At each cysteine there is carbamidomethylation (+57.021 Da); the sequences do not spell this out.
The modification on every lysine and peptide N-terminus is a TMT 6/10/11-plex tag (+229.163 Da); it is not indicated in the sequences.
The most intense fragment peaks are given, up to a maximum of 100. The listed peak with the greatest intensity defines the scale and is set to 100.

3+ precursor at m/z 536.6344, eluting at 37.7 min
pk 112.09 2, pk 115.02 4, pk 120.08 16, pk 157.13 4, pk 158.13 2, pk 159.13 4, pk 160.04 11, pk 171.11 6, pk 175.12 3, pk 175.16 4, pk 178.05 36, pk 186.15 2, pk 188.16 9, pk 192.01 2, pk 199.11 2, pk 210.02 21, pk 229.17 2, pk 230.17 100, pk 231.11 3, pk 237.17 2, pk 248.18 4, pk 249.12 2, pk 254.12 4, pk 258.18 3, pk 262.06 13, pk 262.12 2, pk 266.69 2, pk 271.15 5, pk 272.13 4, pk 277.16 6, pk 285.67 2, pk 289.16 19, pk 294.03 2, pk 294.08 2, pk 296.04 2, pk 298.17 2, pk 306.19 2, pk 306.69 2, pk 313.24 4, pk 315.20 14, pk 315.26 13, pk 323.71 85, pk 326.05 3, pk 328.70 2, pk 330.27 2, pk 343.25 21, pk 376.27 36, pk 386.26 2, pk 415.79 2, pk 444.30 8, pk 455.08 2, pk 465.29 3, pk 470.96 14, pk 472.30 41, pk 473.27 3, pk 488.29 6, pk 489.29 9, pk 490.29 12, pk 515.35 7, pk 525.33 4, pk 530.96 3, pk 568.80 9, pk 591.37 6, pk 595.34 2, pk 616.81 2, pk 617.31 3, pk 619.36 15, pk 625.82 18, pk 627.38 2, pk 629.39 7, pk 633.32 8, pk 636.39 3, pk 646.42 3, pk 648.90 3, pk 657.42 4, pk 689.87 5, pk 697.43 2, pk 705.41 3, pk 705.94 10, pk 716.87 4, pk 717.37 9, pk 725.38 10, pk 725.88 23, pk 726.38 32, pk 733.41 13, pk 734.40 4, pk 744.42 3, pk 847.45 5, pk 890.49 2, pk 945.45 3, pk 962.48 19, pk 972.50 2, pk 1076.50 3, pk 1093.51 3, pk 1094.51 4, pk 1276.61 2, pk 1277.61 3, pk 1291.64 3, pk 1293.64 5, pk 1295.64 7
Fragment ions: 376.27 y1 +K, 266.69 y2++ +R, 646.42 y3 +N, 323.71 y3++, 568.80 y7++, 633.32 y8++ +E, 343.25 b1 +L, 472.30 b2 +E, 619.36 b3 +F, 733.41 b4 +N, 847.45 b5 +N, 962.48 b6 +D, 616.81 b8++ +NR, 515.35 y2-NH3, 258.18 y2-NH3++, 629.39 y3-NH3, 315.20 y3-NH3++, 744.42 y4-NH3, 972.50 y6-NH3, 945.45 b6-NH3, 315.26 a1, 444.30 a2, 591.37 a3, 705.41 a4, 530.96 precursor-NH3+++, 112.09 R-NH3 immonium, 120.08 F immonium, 230.17 intact tag, 617.31 b8++ isotope
Putative IDs: {"LEFNNDNRK": 0.99}
Modified residues: only the fixed ones
Theoretical neutral mass: 1606.8833 Da
Intensity explained: 52%
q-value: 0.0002
Measured neutral mass: 1606.881 Da
Order not shown by the fragments: none

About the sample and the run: enzyme=trypsin.